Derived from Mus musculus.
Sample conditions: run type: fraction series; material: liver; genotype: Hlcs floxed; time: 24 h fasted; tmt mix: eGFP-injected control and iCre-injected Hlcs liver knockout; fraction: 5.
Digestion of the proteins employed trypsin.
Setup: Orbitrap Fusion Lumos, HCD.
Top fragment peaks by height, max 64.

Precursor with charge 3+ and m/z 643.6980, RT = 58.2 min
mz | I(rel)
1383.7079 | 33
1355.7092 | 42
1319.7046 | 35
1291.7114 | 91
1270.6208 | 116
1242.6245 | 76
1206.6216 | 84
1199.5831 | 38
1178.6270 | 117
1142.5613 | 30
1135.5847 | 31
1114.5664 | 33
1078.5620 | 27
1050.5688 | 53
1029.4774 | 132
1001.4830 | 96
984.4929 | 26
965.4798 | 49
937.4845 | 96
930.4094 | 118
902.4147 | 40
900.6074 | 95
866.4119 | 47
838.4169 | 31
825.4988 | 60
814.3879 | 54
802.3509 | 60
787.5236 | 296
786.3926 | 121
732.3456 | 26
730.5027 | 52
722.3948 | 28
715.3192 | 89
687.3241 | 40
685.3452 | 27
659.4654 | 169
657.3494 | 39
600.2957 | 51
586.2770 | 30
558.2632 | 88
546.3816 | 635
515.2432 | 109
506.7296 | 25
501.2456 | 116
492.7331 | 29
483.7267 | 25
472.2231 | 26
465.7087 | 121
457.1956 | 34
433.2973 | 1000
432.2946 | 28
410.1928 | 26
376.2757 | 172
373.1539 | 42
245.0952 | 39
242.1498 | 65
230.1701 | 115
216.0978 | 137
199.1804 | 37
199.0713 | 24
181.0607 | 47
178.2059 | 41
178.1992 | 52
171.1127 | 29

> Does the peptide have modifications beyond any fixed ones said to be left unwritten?
Yes, this peptide has oxidation on M7 and a TMT 6/10/11-plex tag on K16.

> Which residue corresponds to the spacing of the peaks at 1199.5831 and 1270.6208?
Delta = 71.0377; match: alanine (A) (residue mass 71.0371).

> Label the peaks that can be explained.
376.2757 = y1 +K[TMT6plex]; 433.2973 = y2 +G; 546.3816 = y3 +I; 659.4654 = y4 +L; 730.5027 = y5 +A; 787.5236 = y6 +G; 900.6074 = y7 +I; 216.0978 = b2 +SQ; 558.2632 = b5 +EGR; 802.3509 = b7 +PM[Oxidation]; 930.4094 = b8 +Q; 465.7087 = b8++; 1029.4774 = b9 +V; 515.2432 = b9++; 1142.5613 = b10 +I; 1199.5831 = b11 +G; 600.2957 = b11++; 1270.6208 = b12 +A; 1383.7079 = b13 +L; 199.0713 = b2-NH3; 866.4119 = b8-CH4SO; 457.1956 = b8-NH3++; 965.4798 = b9-CH4SO; 506.7296 = b9-NH3++; 1078.5620 = b10-CH4SO; 1135.5847 = b11-CH4SO; 1206.6216 = b12-CH4SO; 1319.7046 = b13-CH4SO; 902.4147 = a8; 1001.4830 = a9; 1114.5664 = a10; 1242.6245 = a12; 1355.7092 = a13; 171.1127 = internal-IG; 242.1498 = internal-IGA; 245.0952 = internal-PM[Oxidation]; 373.1539 = internal-PM[Oxidation]Q; 472.2231 = internal-PM[Oxidation]QV; 230.1701 = cleaved tag

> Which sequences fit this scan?
1. SQEGRPM[Oxidation]QVIGALIGK[TMT6plex] 95%

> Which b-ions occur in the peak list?
b2, b5, b7, b8, b9, b10, b11, b12 and b13.